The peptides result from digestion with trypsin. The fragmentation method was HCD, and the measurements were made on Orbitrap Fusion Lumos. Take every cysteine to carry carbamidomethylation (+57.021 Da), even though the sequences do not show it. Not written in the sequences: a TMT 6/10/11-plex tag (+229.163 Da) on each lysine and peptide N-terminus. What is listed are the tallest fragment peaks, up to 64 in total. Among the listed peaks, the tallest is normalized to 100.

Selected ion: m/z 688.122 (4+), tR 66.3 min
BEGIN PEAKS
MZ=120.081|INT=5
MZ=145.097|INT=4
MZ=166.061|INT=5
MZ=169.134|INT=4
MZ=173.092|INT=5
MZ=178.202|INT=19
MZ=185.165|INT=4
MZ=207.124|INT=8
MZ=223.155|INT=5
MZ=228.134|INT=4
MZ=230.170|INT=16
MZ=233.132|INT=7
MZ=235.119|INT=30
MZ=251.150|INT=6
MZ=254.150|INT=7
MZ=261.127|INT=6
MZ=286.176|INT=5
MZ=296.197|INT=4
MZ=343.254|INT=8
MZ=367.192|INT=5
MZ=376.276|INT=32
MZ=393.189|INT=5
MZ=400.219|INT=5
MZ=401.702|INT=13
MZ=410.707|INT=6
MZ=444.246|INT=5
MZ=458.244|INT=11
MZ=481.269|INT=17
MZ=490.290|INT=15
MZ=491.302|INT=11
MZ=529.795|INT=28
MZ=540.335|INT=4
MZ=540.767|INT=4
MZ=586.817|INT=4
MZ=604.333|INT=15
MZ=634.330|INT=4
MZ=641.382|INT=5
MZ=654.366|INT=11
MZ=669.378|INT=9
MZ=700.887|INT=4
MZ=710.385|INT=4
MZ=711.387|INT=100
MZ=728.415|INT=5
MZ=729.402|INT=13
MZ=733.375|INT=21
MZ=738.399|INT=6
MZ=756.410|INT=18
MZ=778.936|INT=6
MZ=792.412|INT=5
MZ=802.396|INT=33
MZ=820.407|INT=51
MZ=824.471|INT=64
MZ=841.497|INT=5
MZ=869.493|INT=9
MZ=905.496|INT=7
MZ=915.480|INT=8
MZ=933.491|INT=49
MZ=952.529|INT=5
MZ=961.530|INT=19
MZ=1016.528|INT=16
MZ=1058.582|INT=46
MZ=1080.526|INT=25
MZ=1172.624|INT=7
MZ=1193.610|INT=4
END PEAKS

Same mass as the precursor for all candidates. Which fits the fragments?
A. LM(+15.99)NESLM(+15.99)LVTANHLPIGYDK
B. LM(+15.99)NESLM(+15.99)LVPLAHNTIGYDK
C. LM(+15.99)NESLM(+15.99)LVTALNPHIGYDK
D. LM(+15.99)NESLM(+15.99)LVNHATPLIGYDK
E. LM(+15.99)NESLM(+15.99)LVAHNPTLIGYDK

(C)
Matching the b and y ions to the spectrum gives 15 for A, 15 for B, 21 for C, 15 for D and 15 for E.

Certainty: 99%
Assignments:
ion	m/z
internal TA-CO	145.097
internal TA	173.092
internal PH-CO	207.124
internal HI-CO	223.155
internal LN	228.134
cleaved tag	230.170
internal LM(+15.99)-CO	233.132
internal PH	235.119
internal HI	251.150
internal LM(+15.99)	261.127
internal TAL	286.176
b1	343.254
y1	376.276
internal TALN	400.219
y6^2	481.269
b2	490.290
y2	491.302
y7^2	529.795
b3-CH4SO	540.335
y8^2	586.817
b3	604.333
y3	654.366
b4-CH4SO	669.378
y4	711.387
y11^2	729.402
b4	733.375
b5-CH4SO	756.410
y12^2	778.936
a5	792.412
b5-H2O	802.396
b5	820.407
y5	824.471
b6-CH4SO	869.493
a6	905.496
b6-H2O	915.480
b6	933.491
y6	961.530
b7-CH4SO	1016.528
y7	1058.582
b7	1080.526
y8	1172.624
b8	1193.610